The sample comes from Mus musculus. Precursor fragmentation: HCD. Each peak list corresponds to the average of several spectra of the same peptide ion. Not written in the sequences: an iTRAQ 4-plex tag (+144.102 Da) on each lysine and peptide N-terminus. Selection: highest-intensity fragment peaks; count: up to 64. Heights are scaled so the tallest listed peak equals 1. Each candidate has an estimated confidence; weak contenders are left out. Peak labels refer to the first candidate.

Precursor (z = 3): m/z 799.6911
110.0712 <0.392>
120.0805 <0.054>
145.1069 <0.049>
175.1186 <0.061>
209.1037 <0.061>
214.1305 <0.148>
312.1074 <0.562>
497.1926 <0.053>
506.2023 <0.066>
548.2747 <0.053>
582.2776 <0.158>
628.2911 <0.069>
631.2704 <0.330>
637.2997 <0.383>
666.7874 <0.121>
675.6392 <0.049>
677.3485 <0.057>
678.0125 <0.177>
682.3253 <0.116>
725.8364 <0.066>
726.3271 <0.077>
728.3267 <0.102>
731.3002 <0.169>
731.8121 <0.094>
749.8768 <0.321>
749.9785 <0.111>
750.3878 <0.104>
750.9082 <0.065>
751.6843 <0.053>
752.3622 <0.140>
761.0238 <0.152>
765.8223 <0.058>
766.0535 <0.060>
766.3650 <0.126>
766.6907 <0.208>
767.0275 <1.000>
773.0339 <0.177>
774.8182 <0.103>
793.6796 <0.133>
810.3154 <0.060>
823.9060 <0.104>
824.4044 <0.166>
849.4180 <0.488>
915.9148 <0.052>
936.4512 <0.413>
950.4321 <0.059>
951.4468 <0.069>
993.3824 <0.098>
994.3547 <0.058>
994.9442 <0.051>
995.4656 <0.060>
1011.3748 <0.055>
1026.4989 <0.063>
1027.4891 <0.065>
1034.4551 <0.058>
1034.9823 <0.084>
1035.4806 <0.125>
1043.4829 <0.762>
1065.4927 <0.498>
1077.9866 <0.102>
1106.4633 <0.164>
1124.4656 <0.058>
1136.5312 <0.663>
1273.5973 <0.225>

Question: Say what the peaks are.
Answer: [(175.1186, "y(1) +R"), (548.2747, "y(5)"), (752.3622, "y(7) +GF"), (849.4180, "y(8) +P"), (936.4512, "y(9) +S"), (1065.4927, "y(10) +E"), (1136.5312, "y(11) +A"), (1273.5973, "y(12) +H"), (637.2997, "y(12)++"), (915.9148, "y(17)++"), (951.4468, "y(18)++ +A"), (994.9442, "y(19)++ +S"), (1043.4829, "y(20)++ +P"), (312.1074, "b(1) +S[+79.9663]"), (810.3154, "b(6)"), (1011.3748, "b(8) +NS"), (1124.4656, "b(9) +L"), (631.2704, "b(10)++ +H"), (666.7874, "b(11)++ +A"), (731.3002, "b(12)++ +E"), (774.8182, "b(13)++ +S"), (628.2911, "y(12)-H2O++"), (1034.9823, "y(20)-NH3++"), (993.3824, "b(8)-H2O"), (994.3547, "b(8)-NH3"), (1026.4989, "b(9)-H3PO4"), (1106.4633, "b(9)-H2O"), (582.2776, "b(10)-H3PO4++"), (682.3253, "b(12)-H3PO4++"), (725.8364, "b(13)-H3PO4++"), (765.8223, "b(13)-H2O++"), (767.0275, "prec-H3PO4+++"), (793.6796, "prec-H2O+++"), (209.1037, "internal HA"), (110.0712, "imm(H)"), (120.0805, "imm(F)"), (145.1069, "whole tag"), (726.3271, "b(13)-H3PO4++ isotope"), (731.8121, "b(12)++ isotope"), (1027.4891, "b(9)-H3PO4 isotope"), (1035.4806, "y(20)-NH3++ isotope")]

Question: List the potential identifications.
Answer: S[+79.9663]PSANENSLHAESPGFSQASR (prob. 99%)

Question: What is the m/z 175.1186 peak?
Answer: m/z 175.1186, ion y(1), the last residue (R), charge 1+.

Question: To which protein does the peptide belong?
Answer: F-BAR and double SH3 domains protein 2 (Fchsd2, Q3USJ8), residues 681 to 701.

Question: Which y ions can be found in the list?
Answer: y1, y5, y7, y8, y9, y10, y11, y12, y17, y18, y19 and y20.